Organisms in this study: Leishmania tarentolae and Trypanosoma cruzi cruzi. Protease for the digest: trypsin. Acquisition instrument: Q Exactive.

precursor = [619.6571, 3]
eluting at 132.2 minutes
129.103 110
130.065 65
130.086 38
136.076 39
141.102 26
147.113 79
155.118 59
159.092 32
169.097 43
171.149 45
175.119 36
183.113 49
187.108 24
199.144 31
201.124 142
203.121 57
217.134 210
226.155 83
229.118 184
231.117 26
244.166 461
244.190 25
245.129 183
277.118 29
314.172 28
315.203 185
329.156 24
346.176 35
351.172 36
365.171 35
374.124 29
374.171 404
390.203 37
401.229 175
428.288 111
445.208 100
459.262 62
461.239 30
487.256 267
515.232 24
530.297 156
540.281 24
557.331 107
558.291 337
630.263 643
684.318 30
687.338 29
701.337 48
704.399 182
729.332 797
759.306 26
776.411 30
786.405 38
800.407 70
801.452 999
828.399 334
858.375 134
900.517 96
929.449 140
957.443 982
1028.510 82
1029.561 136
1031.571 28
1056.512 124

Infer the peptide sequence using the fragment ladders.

The precursor, m/z 619.6571 with charge state 3+, has neutral mass 1855.949 Da.

Take water plus a proton (19.018) as the start and read the y series from the C-terminus:
y1 147.113: +128.095 = K
y2 244.166: +97.053 = P
y3 315.203: +71.037 = A
y4 428.288: +113.085 = L/I
y5 557.331: +129.043 = E
y6 704.399: +147.068 = F
y7 801.452: +97.053 = P
y8 900.517: +99.065 = V
y9 1029.561: +129.044 = E
Going from the last y ion to the whole peptide (MH+): 827.40 = a gap of unknown composition

b ladder, read from the N-terminal end, beginning with a proton (1.007):
b? 329.156: +328.149 = a gap of unknown composition
b? 515.232: +186.076 = W
b? 630.263: +115.031 = D
b? 729.332: +99.069 = V
b? 828.399: +99.067 = V
b? 957.443: +129.044 = E
b? 1056.512: +99.069 = V

What the steps support is [328.149]WDVVEVPFELAPK; they leave the rest open. Mass does not tell L from I, so L stands for either.

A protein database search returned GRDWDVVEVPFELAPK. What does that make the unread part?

328.149: GRD, 328.150 by calculation
Its calculated mass is 1855.947 Da, and the precursor gives 1855.949.

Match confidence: 99%
Identified fragments: 129.103 y1-18; 130.086 y1-17; 141.102 int. AP-28; 147.113 y1; 159.092 imm(W); 169.097 int. AP; 171.149 int. VV-28; 199.144 int. VV; 201.124 int. VE-28; 217.134 int. PF-28; 226.155 y2-18; 229.118 int. VE; 244.166 y2; 245.129 int. PF; 277.118 int. FE; 314.172 int. DVV; 315.203 y3; 329.156 b3; 365.171 b6(2+); 374.171 int. PFE; 390.203 int. FEL; 401.229 y7(2+); 428.288 y4; 461.239 int. FELA; 487.256 int. PFEL; 515.232 b4; 557.331 y5; 558.291 int. PFELA; 630.263 b5; 701.337 a6; 704.399 y6; 729.332 b6; 800.407 a7; 801.452 y7; 828.399 b7; 900.517 y8; 929.449 a8; 957.443 b8; 1028.510 a9; 1029.561 y9; 1056.512 b9